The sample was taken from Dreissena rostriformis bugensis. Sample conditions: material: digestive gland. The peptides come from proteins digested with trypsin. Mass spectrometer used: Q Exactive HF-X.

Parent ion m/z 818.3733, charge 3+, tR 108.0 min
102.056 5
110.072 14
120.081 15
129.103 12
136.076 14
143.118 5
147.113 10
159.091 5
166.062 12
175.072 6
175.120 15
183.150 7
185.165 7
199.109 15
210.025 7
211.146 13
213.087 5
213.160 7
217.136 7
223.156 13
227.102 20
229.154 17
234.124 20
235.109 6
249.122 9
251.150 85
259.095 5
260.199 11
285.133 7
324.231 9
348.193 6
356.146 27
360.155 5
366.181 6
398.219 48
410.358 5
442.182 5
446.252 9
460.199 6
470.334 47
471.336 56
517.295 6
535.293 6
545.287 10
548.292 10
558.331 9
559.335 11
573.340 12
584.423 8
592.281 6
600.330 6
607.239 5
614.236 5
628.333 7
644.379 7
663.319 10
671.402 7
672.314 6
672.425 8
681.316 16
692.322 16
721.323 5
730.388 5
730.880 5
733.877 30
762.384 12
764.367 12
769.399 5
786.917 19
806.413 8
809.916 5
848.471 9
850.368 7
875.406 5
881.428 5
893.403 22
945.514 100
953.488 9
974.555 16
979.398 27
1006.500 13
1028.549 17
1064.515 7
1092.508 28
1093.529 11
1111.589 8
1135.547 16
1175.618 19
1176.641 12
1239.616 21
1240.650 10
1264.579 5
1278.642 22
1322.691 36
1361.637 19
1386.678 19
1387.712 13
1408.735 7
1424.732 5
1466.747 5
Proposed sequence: LHDPEEEEIPEEIETDELMR
Certainty: very high, 99%
Next best: none
Elemental formula: C103H161N25O42S; Calculated monoisotopic mass: 2452.0952 Da; Explained intensity: 27%; Cleavages seen: 15 of 19; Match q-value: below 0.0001; Precursor neutral mass: 2452.098 Da; Order not fixed by the main ion series: L1-H2, P4-E5, E17-M19
Ion assignments: 102.056 [E immonium] | 110.072 [H immonium] | 175.120 [y1] | 223.156 [a2] | 251.150 [b2] | 356.146 [internal PEE] | 366.181 [b3] | 548.292 [y4] | 592.281 [b5] | 614.236 [internal PEEEE] | 663.319 [y5] | 672.314 [y11-H2O²⁺] | 681.316 [y11²⁺] | 721.323 [b6] | 764.367 [y6] | 850.368 [b7] | 875.406 [y7-H2O] | 893.403 [y7] | 979.398 [b8] | 1006.500 [y8] | 1092.508 [b9] | 1135.547 [y9] | 1264.579 [y10] | 1361.637 [y11]